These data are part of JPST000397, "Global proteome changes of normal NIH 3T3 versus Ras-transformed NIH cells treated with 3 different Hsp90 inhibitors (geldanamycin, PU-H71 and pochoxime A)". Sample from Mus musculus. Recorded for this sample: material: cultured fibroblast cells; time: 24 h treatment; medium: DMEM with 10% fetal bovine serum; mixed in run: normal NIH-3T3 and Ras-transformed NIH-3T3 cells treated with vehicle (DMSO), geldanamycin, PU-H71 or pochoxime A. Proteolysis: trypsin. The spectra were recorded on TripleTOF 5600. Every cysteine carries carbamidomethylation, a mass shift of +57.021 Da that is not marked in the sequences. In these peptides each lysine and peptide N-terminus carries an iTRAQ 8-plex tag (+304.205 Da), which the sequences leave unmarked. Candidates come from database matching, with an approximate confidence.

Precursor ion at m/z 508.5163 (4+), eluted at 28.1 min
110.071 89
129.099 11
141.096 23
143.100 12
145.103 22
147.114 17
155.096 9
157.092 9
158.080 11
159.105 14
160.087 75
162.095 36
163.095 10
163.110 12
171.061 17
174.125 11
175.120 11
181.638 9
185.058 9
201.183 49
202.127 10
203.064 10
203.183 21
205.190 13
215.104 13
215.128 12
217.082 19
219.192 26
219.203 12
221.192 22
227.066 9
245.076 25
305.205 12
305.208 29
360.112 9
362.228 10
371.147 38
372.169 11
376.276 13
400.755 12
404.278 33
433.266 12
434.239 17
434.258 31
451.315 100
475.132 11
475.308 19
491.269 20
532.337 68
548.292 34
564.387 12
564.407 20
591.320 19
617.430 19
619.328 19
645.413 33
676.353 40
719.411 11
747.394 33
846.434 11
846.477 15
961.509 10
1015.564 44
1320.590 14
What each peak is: 451.315 = y1, 676.353 = b5, 548.292 = b3, 747.394 = b6, 434.258 = b1, 564.407 = y2, 491.269 = b2, 619.328 = b4, 846.477 = b7, 1320.590 = b11, 475.132 = int. DEDD
Proposed peptide: EGGAGAVDEDDFIK (confidence 99%)
Modifications: only the fixed ones; Formula: C74[13C]14H139N21[15N]2O31; Theoretical neutral mass: 2030.0418 Da; Error: -2.8 ppm; Backbone bonds with an ion: 10 of 13; Organism: Mus musculus; Observed mass: 2030.036 Da; Residues the ladder does not order: D8-D11